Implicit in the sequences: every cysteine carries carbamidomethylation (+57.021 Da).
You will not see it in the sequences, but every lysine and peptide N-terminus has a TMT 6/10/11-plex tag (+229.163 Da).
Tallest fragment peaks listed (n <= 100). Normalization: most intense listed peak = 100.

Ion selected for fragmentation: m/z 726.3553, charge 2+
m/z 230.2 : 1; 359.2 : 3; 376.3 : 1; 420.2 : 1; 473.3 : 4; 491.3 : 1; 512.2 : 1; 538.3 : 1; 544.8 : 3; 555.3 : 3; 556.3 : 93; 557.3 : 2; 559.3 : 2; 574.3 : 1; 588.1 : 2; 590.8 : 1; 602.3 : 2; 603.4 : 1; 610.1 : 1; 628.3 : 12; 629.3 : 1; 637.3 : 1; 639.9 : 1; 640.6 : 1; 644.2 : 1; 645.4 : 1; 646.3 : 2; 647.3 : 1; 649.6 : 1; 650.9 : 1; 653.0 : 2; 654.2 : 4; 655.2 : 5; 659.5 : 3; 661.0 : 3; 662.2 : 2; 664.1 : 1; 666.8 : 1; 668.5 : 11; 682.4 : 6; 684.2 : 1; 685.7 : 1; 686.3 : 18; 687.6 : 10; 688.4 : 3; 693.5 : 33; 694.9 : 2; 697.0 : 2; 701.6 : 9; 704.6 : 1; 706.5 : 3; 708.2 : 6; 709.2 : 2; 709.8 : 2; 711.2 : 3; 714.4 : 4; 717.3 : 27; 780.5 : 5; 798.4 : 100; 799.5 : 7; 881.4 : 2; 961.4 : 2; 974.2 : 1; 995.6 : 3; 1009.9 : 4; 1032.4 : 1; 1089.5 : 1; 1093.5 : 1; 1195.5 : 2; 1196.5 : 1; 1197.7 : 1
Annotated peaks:
  701.6 y7
  798.4 y8
  359.2 b1
  473.3 b2
  654.2 b3
  780.5 y8-H2O
  881.4 y9-H3PO4
  995.6 y10-H3PO4
  556.3 b3-H3PO4
  717.3 precursor-H2O++
  557.3 b3-H3PO4 isotope
  799.5 y8 isotope
Sequences that fit:
#1 ENT(ph)PPALSGTR | 95%
Mods: phosphorylation on T3
Calculated monoisotopic mass: 1450.7020 Da
Precursor mass error: -4.1 ppm
Intensity explained: 58%
Bond coverage: 4 of 10
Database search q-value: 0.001
Species: Homo sapiens

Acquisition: Species of origin: Homo sapiens. Experimental condition: strain: HEK293T; material: cells; extract: phosphopeptide enrichment (Fe-NTA); fraction: 3. Proteins were digested with trypsin. How were the spectra acquired? On Orbitrap Fusion Lumos, using CID. Fragment m/z values are accurate only to about 0.5.